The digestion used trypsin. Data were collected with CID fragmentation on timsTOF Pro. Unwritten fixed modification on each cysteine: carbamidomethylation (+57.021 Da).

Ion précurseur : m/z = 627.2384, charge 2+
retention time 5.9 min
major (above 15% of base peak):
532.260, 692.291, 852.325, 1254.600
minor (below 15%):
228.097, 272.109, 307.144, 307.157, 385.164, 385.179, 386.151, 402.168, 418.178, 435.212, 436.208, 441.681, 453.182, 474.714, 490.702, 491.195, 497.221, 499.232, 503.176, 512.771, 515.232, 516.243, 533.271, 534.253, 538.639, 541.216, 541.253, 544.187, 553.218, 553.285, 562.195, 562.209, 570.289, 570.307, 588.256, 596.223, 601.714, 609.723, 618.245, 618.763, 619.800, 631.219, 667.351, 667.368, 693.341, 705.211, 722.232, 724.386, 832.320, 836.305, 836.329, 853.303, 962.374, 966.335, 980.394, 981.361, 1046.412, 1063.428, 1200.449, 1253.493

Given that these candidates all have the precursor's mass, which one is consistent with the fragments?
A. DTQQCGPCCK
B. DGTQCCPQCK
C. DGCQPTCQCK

The answer is B, DGTQCCPQCK. Series b and y, matched ions: 1 for A, 9 for B and 2 for C.

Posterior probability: 99%
Assigned peaks: {"y4": 532.260, "y6": 852.325, "y5": 692.291, "parent-H2O++": 618.245, "b5-H2O": 544.187, "y7": 980.394, "y8-H2O": 1063.428, "y2": 307.144, "b6-NH3": 705.211, "b4": 402.168, "b5": 562.195, "y8++": 541.216, "y3-NH3": 418.178, "y7++": 490.702, "b6": 722.232, "y4-NH3": 515.232, "internal-CPQ": 386.151, "y3": 435.212}